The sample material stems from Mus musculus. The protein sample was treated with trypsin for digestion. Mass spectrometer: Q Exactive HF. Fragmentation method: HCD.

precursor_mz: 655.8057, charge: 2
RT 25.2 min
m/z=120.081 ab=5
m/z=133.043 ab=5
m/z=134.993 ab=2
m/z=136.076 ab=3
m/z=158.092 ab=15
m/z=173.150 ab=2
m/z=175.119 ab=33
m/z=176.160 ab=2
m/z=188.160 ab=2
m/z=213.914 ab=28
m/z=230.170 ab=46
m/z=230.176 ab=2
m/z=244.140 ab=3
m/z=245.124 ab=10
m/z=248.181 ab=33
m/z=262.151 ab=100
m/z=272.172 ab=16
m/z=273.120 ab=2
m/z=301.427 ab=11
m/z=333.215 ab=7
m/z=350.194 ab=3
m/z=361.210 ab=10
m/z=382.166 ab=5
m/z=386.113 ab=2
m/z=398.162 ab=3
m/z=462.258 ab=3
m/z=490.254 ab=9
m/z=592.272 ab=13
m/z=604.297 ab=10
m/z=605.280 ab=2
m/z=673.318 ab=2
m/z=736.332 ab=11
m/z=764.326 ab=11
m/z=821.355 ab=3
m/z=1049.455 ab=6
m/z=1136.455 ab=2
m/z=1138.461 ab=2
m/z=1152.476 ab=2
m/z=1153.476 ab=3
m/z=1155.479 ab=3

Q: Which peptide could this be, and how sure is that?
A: [+229.1629]-MENC[+57.0215]LGDSR, 99%

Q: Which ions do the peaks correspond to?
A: 133.04 -> imm. C(cam) | 158.09 -> y1-NH3 | 175.12 -> y1 | 230.17 -> intact tag | 244.14 -> y2-H2O | 245.12 -> y2-NH3 | 262.15 -> y2 | 333.22 -> a1 | 361.21 -> b1 | 462.26 -> a2 | 490.25 -> b2 | 604.30 -> b3 | 736.33 -> a4 | 764.33 -> b4 | 821.36 -> y7 | 1049.46 -> b7